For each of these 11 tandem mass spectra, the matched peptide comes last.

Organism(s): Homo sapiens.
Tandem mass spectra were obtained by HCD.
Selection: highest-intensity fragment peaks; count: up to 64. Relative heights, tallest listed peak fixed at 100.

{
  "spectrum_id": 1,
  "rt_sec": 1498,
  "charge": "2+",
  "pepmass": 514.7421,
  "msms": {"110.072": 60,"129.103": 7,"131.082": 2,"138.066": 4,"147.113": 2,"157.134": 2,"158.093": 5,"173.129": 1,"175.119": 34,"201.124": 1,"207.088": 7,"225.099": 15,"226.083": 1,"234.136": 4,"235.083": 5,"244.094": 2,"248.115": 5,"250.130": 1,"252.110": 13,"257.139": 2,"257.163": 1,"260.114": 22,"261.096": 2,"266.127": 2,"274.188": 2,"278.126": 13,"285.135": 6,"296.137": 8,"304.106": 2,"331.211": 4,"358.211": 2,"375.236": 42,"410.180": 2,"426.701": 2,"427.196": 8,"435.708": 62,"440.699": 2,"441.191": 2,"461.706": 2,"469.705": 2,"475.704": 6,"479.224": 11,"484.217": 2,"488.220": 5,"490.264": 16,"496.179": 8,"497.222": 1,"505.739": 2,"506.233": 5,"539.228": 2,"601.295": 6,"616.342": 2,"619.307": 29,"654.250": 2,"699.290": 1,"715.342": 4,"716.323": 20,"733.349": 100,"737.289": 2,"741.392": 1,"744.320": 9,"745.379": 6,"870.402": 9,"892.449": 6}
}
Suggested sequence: ASHNEDTVR 99%
Molecular formula: C40H65N15O17; Calculated monoisotopic mass: 1027.4683 Da; Protein match: Proline dehydrogenase 1, mitochondrial (PRODH, O43272); Taxon: Homo sapiens
Ion assignments:
mz,ion
175.12,y1
274.19,y2
375.24,y3
490.26,y4
619.31,y5
733.35,y6
870.40,y7
435.71,y7^2+
479.22,y8^2+
296.14,b3
410.18,b4
539.23,b5
654.25,b6
158.09,y1-NH3
257.16,y2-NH3
358.21,y3-NH3
601.30,y5-H2O
715.34,y6-H2O
716.32,y6-NH3
426.70,y7-H2O^2+
427.20,y7-NH3^2+
278.13,b3-H2O
737.29,b7-H2O
131.08,a2
505.74,precursor-H2O^2+
506.23,precursor-NH3^2+
173.13,internal-TV-CO
201.12,internal-TV
207.09,internal-SH-H2O
225.10,internal-SH
226.08,internal-NE-H2O
244.09,internal-NE
252.11,internal-HN
496.18,internal-HNED
110.07,H immonium

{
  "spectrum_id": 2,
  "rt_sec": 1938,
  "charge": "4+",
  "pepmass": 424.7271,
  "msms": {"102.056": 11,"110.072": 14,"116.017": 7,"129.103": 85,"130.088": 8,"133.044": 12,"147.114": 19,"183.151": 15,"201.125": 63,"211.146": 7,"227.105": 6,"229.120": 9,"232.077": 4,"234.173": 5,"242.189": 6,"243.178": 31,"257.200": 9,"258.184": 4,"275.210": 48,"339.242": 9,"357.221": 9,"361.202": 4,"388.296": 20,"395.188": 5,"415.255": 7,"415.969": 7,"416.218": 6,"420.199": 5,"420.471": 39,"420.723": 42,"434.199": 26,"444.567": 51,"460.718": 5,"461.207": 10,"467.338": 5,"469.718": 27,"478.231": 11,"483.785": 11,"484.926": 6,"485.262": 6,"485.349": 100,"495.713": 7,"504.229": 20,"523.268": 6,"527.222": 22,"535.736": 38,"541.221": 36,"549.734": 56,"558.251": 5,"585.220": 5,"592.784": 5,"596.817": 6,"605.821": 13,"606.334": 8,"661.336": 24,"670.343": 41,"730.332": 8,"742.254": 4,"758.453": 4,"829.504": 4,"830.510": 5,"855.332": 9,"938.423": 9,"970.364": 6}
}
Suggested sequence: KDLEEDHAC(cam)IPIKK 99%
Molecular formula: C73H122N20O24S; Calculated monoisotopic mass: 1694.8662 Da; Protein match: Elongation factor 2 (EEF2, P13639); Taxon: Homo sapiens
Ion assignments:
mz,ion
147.11,y1
275.21,y2
388.30,y3
485.35,y4
243.18,y4^2+
829.50,y7
415.26,y7^2+
483.79,y8^2+
361.20,y9^3+
605.82,y10^2+
670.34,y11^2+
484.93,y12^3+
523.27,y13^3+
730.33,b6
434.20,b7^2+
938.42,b8
469.72,b8^2+
549.73,b9^2+
129.10,y1-H2O
130.09,y1-NH3
257.20,y2-H2O
258.18,y2-NH3
467.34,y4-H2O
596.82,y10-H2O^2+
661.34,y11-H2O^2+
227.11,b2-NH3
460.72,b8-H2O^2+
461.21,b8-NH3^2+
541.22,b9-NH3^2+
420.47,precursor-NH3^4+
183.15,internal-IP-CO
201.13,internal-DL-CO
211.15,internal-IP
229.12,internal-DL
232.08,internal-AC(cam)
242.19,internal-IK
339.24,internal-PIK
102.06,E immonium
110.07,H immonium
133.04,C(cam) immonium
420.72,precursor-NH3^4+ isotope
485.26,y12^3+ isotope
830.51,y7 isotope

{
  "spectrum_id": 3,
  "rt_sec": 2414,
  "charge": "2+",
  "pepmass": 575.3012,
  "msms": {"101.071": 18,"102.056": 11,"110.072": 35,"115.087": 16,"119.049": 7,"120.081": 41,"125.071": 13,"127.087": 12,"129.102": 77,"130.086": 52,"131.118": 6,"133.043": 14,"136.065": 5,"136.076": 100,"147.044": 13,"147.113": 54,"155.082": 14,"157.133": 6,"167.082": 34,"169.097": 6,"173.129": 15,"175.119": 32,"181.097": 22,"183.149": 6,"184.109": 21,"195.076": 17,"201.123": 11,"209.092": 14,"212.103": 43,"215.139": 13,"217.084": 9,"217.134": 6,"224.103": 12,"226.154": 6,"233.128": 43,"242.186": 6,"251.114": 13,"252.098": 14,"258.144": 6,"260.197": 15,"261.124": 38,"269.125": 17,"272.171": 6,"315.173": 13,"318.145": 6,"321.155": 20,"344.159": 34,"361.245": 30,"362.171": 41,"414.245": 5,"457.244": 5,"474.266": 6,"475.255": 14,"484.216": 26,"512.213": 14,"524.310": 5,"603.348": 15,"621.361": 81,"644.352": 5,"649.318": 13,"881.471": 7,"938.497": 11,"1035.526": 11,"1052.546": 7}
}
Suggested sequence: PNGPYPYTLK 99%
Molecular formula: C55H80N12O15; Calculated monoisotopic mass: 1148.5866 Da; Protein match: Heterogeneous nuclear ribonucleoprotein L (HNRNPL, P14866); Taxon: Homo sapiens
Ion assignments:
mz,ion
147.11,y1
260.20,y2
361.25,y3
524.31,y4
621.36,y5
881.47,y7
938.50,y8
1052.55,y9
212.10,b2
269.13,b3
129.10,y1-H2O
130.09,y1-NH3
242.19,y2-H2O
603.35,y5-H2O
195.08,b2-NH3
251.11,b3-H2O
252.10,b3-NH3
512.21,b5-NH3
184.11,a2
127.09,internal-GP-CO
155.08,internal-GP
215.14,internal-TL
233.13,internal-PY-CO
261.12,internal-PY
318.15,internal-GPY
344.16,internal-PYT-H2O
362.17,internal-PYT
475.26,internal-PYTL
136.08,Y immonium

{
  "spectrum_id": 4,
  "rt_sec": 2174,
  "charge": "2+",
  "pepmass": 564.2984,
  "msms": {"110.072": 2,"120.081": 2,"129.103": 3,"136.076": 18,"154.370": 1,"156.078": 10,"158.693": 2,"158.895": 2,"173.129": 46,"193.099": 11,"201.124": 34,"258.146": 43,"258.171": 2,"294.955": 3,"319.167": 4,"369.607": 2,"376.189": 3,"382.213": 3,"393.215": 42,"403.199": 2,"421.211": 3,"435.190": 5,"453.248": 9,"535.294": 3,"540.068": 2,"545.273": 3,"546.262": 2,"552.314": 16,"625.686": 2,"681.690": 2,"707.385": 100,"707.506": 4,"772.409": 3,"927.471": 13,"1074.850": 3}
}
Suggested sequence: SLGYPGVQAVH 90%
Molecular formula: C51H78N14O15; Calculated monoisotopic mass: 1126.5771 Da; Protein match: Macrophage scavenger receptor types I and II (MSR1, P21757); Taxon: Homo sapiens
Ion assignments:
mz,ion
156.08,y1
707.39,y7
927.47,y9
201.12,b2
258.15,b3
421.21,b4
403.20,b4-H2O
173.13,a2
393.22,a4
382.21,internal-PGVQ
453.25,internal-PGVQA
552.31,internal-PGVQAV
110.07,H immonium
136.08,Y immonium

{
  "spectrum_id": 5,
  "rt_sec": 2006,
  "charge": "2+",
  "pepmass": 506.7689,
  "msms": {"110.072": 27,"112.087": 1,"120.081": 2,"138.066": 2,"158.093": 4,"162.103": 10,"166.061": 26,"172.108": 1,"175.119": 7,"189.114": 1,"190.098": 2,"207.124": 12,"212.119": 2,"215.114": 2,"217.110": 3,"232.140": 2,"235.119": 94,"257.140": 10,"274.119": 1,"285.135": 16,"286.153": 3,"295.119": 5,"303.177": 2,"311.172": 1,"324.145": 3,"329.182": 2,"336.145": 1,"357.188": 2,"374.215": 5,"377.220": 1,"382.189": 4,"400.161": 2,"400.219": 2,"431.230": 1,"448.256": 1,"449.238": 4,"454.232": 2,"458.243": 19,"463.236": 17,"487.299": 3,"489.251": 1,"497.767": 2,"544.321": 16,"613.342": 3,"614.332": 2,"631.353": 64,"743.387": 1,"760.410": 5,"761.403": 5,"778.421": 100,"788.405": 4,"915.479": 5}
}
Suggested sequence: PHFSGLAAGR 99%
Molecular formula: C45H69N15O12; Calculated monoisotopic mass: 1011.5250 Da; Protein match: Elongation factor Tu, mitochondrial (TUFM, P49411); Taxon: Homo sapiens
Ion assignments:
mz,ion
175.12,y1
232.14,y2
303.18,y3
374.22,y4
487.30,y5
544.32,y6
631.35,y7
778.42,y8
915.48,y9
458.24,y9^2+
235.12,b2
382.19,b3
158.09,y1-NH3
215.11,y2-NH3
286.15,y3-NH3
357.19,y4-NH3
613.34,y7-H2O
614.33,y7-NH3
760.41,y8-H2O
449.24,y9-H2O^2+
217.11,b2-H2O
207.12,a2
497.77,precursor-H2O^2+
257.14,internal-HF-CO
285.14,internal-HF
329.18,internal-SGLA
110.07,H immonium
112.09,R-NH3 immonium
120.08,F immonium

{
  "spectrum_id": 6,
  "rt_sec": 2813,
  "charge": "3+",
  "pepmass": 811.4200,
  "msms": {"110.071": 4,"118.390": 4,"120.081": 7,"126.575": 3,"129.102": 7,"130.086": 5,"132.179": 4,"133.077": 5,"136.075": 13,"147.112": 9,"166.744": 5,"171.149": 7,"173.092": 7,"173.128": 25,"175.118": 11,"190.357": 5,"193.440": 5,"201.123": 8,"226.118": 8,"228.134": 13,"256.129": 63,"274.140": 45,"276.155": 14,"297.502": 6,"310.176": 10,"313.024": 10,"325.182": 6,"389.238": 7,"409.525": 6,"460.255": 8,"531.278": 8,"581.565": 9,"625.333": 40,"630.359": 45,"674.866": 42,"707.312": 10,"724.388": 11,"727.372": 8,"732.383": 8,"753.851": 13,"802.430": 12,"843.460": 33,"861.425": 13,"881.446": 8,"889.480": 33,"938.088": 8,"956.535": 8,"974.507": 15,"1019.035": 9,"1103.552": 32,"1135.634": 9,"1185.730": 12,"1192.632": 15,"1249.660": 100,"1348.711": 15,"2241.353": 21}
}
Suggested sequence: (ac)-IHFNEKSSVVGGFVSHYLLEK 90%
Molecular formula: C113H170N28O32; Calculated monoisotopic mass: 2431.2536 Da; Protein match: Unconventional myosin-VI (MYO6, Q9UM54); Taxon: Homo sapiens
Ion assignments:
mz,ion
147.11,y1
276.16,y2
389.24,y3
802.43,y6
889.48,y7
1135.63,y9
1192.63,y10
1249.66,y11
625.33,y11^2+
1348.71,y12
674.87,y12^2+
724.39,y13^2+
129.10,y1-H2O
130.09,y1-NH3
256.13,internal-SSV-H2O
274.14,internal-SSV
110.07,H immonium
120.08,F immonium
136.08,Y immonium

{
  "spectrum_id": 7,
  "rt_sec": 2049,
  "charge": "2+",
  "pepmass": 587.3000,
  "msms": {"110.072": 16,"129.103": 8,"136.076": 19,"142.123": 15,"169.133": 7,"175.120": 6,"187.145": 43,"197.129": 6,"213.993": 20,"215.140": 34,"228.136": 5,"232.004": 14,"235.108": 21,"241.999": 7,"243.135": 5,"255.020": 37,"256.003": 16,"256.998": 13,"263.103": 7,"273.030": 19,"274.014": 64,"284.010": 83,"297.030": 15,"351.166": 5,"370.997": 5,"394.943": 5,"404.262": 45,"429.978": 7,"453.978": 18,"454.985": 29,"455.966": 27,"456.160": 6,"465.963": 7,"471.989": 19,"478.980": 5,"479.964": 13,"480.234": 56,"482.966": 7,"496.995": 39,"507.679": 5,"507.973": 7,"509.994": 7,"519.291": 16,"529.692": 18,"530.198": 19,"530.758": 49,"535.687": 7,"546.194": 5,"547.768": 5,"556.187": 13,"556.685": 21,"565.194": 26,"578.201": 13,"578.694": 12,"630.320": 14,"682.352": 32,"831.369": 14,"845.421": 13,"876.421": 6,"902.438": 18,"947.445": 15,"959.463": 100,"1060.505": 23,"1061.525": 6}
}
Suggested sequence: LTGGYYDTRK 99%
Molecular formula: C52H80N14O17; Calculated monoisotopic mass: 1172.5826 Da; Protein match: Structural maintenance of chromosomes protein 3 (SMC3, Q9UQE7); Taxon: Homo sapiens
Ion assignments:
mz,ion
404.26,y3
519.29,y4
682.35,y5
845.42,y6
902.44,y7
959.46,y8
480.23,y8^2+
1060.51,y9
530.76,y9^2+
215.14,b2
129.10,y1-H2O
197.13,b2-H2O
187.15,a2
136.08,Y immonium

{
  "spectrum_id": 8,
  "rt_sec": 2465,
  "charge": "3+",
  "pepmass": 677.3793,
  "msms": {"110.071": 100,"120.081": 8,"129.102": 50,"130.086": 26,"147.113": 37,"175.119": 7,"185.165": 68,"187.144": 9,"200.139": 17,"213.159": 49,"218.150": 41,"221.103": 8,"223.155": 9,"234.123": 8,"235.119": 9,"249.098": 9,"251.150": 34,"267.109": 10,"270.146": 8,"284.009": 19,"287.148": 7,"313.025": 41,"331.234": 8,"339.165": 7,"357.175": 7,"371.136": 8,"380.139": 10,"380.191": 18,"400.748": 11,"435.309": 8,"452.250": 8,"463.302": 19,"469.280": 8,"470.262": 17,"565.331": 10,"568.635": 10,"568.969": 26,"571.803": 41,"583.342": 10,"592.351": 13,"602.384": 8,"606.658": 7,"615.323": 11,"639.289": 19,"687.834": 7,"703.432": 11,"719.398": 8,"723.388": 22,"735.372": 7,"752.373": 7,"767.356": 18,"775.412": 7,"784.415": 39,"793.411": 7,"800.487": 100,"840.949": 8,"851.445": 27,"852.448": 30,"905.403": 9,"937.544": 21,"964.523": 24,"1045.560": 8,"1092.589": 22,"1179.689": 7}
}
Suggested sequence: VLLHEMQIQHPTASLIAK picked at isotope +1 90%
Molecular formula: C91H153N25O25S; Calculated monoisotopic mass: 2028.1190 Da; Protein match: T-complex protein 1 subunit zeta (CCT6A, P40227); Taxon: Homo sapiens
Ion assignments:
mz,ion
147.11,y1
218.15,y2
331.23,y3
602.38,y6
703.43,y7
800.49,y8
400.75,y8^2+
937.54,y9
469.28,y9^2+
719.40,y13^2+
852.45,y15^2+
568.64,y15^3+
213.16,b2
463.30,b4
592.35,b5
723.39,b6
851.45,b7
964.52,b8
1092.59,b9
615.32,b10^2+
793.41,b14^2+
129.10,y1-H2O
130.09,y1-NH3
200.14,y2-H2O
775.41,y14-NH3^2+
840.95,b15-H2O^2+
185.17,a2
435.31,a4
223.16,internal-LH-CO
235.12,internal-HP
249.10,internal-HE-H2O
251.15,internal-LH
267.11,internal-HE
270.15,internal-PTA
357.18,internal-PTAS
380.19,internal-LHE
470.26,internal-PTASL
583.34,internal-PTASLI
110.07,H immonium
568.97,y15^3+ isotope

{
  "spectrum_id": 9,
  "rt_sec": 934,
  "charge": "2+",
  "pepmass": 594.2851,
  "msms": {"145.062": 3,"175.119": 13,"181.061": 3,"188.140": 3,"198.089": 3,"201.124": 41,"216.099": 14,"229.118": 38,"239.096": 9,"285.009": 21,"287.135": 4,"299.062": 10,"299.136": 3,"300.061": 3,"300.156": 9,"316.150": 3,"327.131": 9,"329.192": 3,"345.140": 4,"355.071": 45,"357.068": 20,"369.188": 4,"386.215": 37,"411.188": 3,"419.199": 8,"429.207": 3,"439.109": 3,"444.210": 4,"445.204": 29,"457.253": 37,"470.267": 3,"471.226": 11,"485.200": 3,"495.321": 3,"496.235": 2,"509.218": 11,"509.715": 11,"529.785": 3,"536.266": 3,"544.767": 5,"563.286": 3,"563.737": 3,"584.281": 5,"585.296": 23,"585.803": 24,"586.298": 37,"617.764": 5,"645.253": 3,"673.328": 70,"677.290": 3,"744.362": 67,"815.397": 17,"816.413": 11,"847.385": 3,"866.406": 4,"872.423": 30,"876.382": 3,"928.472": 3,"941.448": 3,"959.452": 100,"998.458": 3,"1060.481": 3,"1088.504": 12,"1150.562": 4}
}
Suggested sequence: VESGAASEAPGGR 99%
Molecular formula: C47H78N16O20; Calculated monoisotopic mass: 1186.5578 Da; Protein match: LBH domain-containing protein 1 (LBHD1, Q9BQE6); Taxon: Homo sapiens
Ion assignments:
mz,ion
175.12,y1
386.22,y4
457.25,y5
586.30,y6
673.33,y7
744.36,y8
815.40,y9
872.42,y10
959.45,y11
1088.50,y12
229.12,b2
316.15,b3
444.21,b5
369.19,y4-NH3
941.45,y11-H2O
471.23,y11-H2O^2+
201.12,a2
145.06,internal-SG
198.09,internal-SGA-H2O
216.10,internal-SGA
287.14,internal-SGAA
345.14,internal-ESGA

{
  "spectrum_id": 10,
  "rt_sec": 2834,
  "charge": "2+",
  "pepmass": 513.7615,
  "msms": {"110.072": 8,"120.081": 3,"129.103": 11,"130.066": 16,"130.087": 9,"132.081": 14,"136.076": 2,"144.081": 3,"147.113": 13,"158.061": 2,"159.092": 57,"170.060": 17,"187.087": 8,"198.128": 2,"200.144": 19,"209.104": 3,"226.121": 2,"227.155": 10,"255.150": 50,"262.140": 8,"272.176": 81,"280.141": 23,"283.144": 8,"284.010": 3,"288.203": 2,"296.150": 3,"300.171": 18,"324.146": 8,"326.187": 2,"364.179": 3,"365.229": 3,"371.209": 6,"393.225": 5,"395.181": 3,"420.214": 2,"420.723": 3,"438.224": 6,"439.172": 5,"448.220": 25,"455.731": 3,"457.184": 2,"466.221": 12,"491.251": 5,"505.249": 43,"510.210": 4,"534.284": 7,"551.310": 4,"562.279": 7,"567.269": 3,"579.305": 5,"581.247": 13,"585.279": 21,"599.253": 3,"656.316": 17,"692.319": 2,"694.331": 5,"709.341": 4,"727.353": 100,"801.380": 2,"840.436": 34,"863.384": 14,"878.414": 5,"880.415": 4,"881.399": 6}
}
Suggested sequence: WLAAHWDK 99%
Molecular formula: C50H67N13O11; Calculated monoisotopic mass: 1025.5083 Da; Protein match: Double-strand-break repair protein rad21 homolog (RAD21, O60216); Taxon: Homo sapiens
Ion assignments:
mz,ion
147.11,y1
262.14,y2
448.22,y3
585.28,y4
656.32,y5
727.35,y6
364.18,y6^2+
840.44,y7
420.72,y7^2+
300.17,b2
371.21,b3
579.31,b5
880.42,b7
129.10,y1-H2O
130.09,y1-NH3
567.27,y4-H2O
709.34,y6-H2O
272.18,a2
551.31,a5
505.25,precursor-NH3^2+
209.10,internal-AH
280.14,internal-AAH
296.15,internal-HW-CO
324.15,internal-HW
393.23,internal-LAAH
395.18,internal-AHW
439.17,internal-HWD
466.22,internal-AAHW
510.21,internal-AHWD
110.07,H immonium
159.09,W immonium

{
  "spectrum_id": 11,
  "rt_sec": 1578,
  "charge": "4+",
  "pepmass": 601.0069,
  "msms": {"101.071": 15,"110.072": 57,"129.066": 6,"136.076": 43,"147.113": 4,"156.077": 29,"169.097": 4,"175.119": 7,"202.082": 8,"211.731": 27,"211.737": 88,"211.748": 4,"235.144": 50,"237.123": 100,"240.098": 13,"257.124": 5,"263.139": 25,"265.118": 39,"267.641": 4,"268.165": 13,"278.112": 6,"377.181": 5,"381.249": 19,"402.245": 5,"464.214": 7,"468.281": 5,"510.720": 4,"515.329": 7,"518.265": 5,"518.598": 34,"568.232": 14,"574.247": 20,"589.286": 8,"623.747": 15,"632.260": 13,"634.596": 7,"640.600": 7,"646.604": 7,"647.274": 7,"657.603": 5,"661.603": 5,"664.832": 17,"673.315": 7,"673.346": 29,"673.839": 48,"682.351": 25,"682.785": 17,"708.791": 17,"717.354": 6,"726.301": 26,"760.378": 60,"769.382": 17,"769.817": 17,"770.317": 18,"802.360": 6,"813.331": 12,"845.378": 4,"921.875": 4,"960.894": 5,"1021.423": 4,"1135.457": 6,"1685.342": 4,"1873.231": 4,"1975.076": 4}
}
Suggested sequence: VYNSPTNSSSTQDSMEVGHSHH 99%
Molecular formula: C97H145N31O39S; Calculated monoisotopic mass: 2400.0037 Da; Protein match: Dual specificity tyrosine-phosphorylation-regulated kinase 1A (DYRK1A, Q13627); Taxon: Homo sapiens
Ion assignments:
mz,ion
156.08,y1
574.25,y5
673.32,y6
802.36,y7
510.72,y9^2+
1135.46,y10
568.23,y10^2+
632.26,y11^2+
682.79,y12^2+
726.30,y13^2+
769.82,y14^2+
813.33,y15^2+
646.60,y18^3+
263.14,b2
377.18,b3
464.21,b4
623.75,y11-NH3^2+
960.89,y18-NH3^2+
845.38,b8-H2O
235.14,a2
101.07,Q immonium
110.07,H immonium
136.08,Y immonium
770.32,y14^2+ isotope